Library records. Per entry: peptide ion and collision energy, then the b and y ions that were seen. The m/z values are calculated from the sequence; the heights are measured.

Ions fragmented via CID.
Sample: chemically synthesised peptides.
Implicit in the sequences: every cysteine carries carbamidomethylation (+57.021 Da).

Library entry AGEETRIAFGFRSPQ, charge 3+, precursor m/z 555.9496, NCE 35
244.129:90 [y2],258.108:60 [b3],317.669:60 [y5²⁺],322.654:50 [b6²⁺]
331.161:90 [y3],346.180:160 [y6²⁺],379.196:100 [b7²⁺],387.151:50 [b4]
414.714:580 [b8²⁺],419.714:630 [y7²⁺],455.233:130 [y8²⁺],487.262:180 [y4]
488.199:780 [b5],511.775:40 [y9²⁺],516.759:540 [b10²⁺],590.293:150 [b11²⁺]
634.331:430 [y5],640.349:310 [y11²⁺],644.300:90 [b6],668.344:210 [b12²⁺]
691.352:1000 [y6],704.870:430 [y12²⁺],711.860:430 [b13²⁺],757.384:150 [b7]
760.386:110 [b14²⁺],769.392:220 [y13²⁺],797.902:140 [y14²⁺],828.421:450 [b8]
838.421:690 [y7],909.458:90 [y8],975.489:70 [b9],1032.511:30 [b10]

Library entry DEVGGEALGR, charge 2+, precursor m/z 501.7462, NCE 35
175.119:120 [y1],232.140:140 [y2],245.077:610 [b2],344.145:290 [b3]
345.224:270 [y3],379.711:270 [y8²⁺],401.167:100 [b4],416.262:210 [y4]
444.233:30 [y9²⁺],458.188:90 [b5],545.304:60 [y5],587.231:80 [b6]
602.326:190 [y6],658.268:50 [b7],659.347:1000 [y7],758.416:450 [y8]
771.352:110 [b8],828.373:110 [b9]

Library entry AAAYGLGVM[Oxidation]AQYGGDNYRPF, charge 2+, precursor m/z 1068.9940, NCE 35
377.182:20 [b4],419.240:190 [y3],434.203:50 [b5],547.287:150 [b6]
582.303:120 [y4],604.309:50 [b7],696.346:230 [y5],703.377:170 [b8]
717.809:10 [y12²⁺],767.343:20 [y13²⁺],795.854:30 [y14²⁺],811.373:130 [y6]
850.413:150 [b9],852.396:140 [y15²⁺],868.395:230 [y7],880.907:430 [y16²⁺]
921.450:190 [b10],925.416:880 [y8],937.928:1000 [b18²⁺],962.438:510 [y17²⁺]
986.455:70 [b19²⁺],997.957:280 [y18²⁺],1033.475:60 [y19²⁺],1049.508:330 [b11]
1088.480:650 [y9],1212.572:360 [b12],1216.538:220 [y10],1269.593:110 [b13]
1287.575:390 [y11],1326.615:60 [b14],1434.611:560 [y12],1441.642:130 [b15]
1533.679:110 [y13],1555.685:70 [b16],1590.701:420 [y14],1703.785:50 [y15]
1718.748:150 [b17],1760.806:90 [y16],1874.849:160 [b18]

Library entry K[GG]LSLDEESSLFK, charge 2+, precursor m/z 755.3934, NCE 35
294.181:50 [y2],356.229:220 [b2],407.265:30 [y3],443.261:100 [b3]
494.297:50 [y4],556.345:80 [b4],581.329:110 [y5],671.372:80 [b5]
710.372:90 [y6],800.415:30 [b6],839.415:150 [y7],929.457:50 [b7]
954.441:270 [y8],1016.490:20 [b8],1067.526:230 [y9],1103.521:20 [b9]
1154.558:1000 [y10],1216.606:70 [b10],1267.642:70 [y11],1363.674:50 [b11]

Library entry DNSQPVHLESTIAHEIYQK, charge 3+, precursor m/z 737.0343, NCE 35
230.077:30 [b2],317.109:30 [b3],409.214:30 [y6²⁺],438.235:30 [y3]
445.168:30 [b4],501.274:10 [y8²⁺],510.741:70 [b9²⁺],542.221:40 [b5]
551.319:30 [y4],595.314:60 [y10²⁺],659.836:50 [y11²⁺],661.323:100 [b12²⁺]
680.361:50 [y5],696.841:30 [b13²⁺],716.378:50 [y12²⁺],765.371:20 [b14²⁺]
778.348:10 [b7],784.907:60 [y13²⁺],817.420:60 [y6],829.892:30 [b15²⁺]
834.441:20 [y14²⁺],882.968:1000 [y15²⁺],886.434:40 [b16²⁺],888.457:60 [y7]
891.432:10 [b8],946.997:70 [y16²⁺],967.966:70 [b17²⁺],990.513:200 [y17²⁺]
1001.541:10 [y8],1020.474:20 [b9],1031.995:80 [b18²⁺],1189.621:20 [y10]

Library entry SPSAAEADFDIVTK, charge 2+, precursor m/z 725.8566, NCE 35
248.160:90 [y2],272.124:50 [b3],343.161:90 [b4],347.229:140 [y3]
414.198:160 [b5],419.221:10 [y7²⁺],454.740:30 [y8²⁺],460.313:210 [y4]
519.261:20 [y9²⁺],543.241:220 [b6],554.780:20 [y10²⁺],575.340:150 [y5]
590.298:180 [y11²⁺],614.278:140 [b7],633.814:50 [y12²⁺],682.341:220 [y13²⁺]
729.305:20 [b8],837.435:540 [y7],876.373:90 [b9],908.472:1000 [y8]
991.400:160 [b10],1037.515:870 [y9],1104.484:160 [b11],1108.552:710 [y10]
1179.589:210 [y11],1203.553:130 [b12],1266.621:200 [y12],1304.600:90 [b13]

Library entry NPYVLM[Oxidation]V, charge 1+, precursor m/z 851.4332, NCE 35
265.122:50 [y2],375.166:340 [b3],378.206:200 [y3],474.235:690 [b4]
477.274:170 [y4],587.319:660 [b5],640.337:250 [y5],734.354:1000 [b6]
737.390:600 [y6]